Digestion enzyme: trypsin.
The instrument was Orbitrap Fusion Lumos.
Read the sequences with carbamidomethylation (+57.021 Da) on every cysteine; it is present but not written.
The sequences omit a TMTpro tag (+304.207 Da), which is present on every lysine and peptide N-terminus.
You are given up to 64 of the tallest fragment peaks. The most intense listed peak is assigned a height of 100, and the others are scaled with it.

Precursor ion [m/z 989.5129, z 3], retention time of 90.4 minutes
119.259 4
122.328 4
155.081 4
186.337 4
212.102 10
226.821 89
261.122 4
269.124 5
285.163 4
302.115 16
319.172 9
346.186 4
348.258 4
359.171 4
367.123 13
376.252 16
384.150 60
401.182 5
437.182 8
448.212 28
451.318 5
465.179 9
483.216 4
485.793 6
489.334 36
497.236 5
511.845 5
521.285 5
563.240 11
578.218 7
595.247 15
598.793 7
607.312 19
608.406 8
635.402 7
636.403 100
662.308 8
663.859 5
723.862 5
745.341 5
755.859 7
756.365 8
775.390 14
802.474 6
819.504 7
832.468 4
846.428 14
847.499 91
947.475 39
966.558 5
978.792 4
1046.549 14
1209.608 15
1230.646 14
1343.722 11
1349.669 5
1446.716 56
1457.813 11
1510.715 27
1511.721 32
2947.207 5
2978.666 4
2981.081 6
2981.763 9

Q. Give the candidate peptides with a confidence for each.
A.
#1 AIFPNPNGDLLPGM(+15.99)YVTALVDEGSR, probability 99%

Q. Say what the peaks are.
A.
155.081,PG internal
212.102,PN internal
269.124,PNG internal
302.115,PGM(+15.99) internal
319.172,y3+
348.258,a1+
359.171,FPN internal
376.252,b1+
384.150,PNGD internal
448.212,y4+
465.179,PGM(+15.99)Y internal
489.334,b2+
497.236,PNGDL internal
563.240,y5+
595.247,PNPNGD internal
608.406,a3+
636.403,b3+
662.308,y6+
723.862,y14-CH4SO++
755.859,y14++
756.365,y14++ 13C
775.390,y7+
819.504,a5+
846.428,y8+
847.499,b5+
947.475,y9+
1046.549,y10+
1209.608,y11+
1230.646,b9+
1343.722,b10+
1349.669,y13-CH4SO+
1446.716,y14-CH4SO+
1510.715,y14+
1511.721,y14+ 13C

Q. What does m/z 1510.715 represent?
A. Identity of m/z 1510.715: y14+ - the last 14 residues (PGMYVTALVDEGSR), charge 1+.

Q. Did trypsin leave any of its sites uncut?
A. Count: 0.

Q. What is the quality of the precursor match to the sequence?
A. The computed m/z is 989.5133; the error is therefore -0.4 ppm.